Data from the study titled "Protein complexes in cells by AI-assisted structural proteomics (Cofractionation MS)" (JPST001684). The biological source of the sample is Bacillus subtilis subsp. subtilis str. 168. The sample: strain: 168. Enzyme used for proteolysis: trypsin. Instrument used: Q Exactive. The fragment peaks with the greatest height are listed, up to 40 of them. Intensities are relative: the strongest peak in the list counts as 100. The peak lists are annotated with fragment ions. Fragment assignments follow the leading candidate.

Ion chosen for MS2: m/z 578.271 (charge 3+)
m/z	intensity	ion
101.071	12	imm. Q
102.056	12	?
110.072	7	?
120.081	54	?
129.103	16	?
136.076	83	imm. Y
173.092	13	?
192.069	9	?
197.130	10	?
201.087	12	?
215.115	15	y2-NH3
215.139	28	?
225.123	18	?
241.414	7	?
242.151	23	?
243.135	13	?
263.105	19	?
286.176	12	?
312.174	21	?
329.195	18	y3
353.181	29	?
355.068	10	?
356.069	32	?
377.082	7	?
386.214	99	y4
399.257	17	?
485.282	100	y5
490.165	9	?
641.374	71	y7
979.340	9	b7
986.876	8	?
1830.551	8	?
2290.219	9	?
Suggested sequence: YYQMDDYLGVVGPGR
Confidence in the match: highly likely
Modifications: none | Molecular formula: C78H113N19O24S | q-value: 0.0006 | Source protein: Putative adenine deaminase YerA (yerA, O34909) | Location: 323-337 | Protein's organism: Bacillus subtilis | Precursor neutral mass: 1731.791 Da | Residues whose order the peaks leave open: Y1-Y7, G9-V10, P13-R15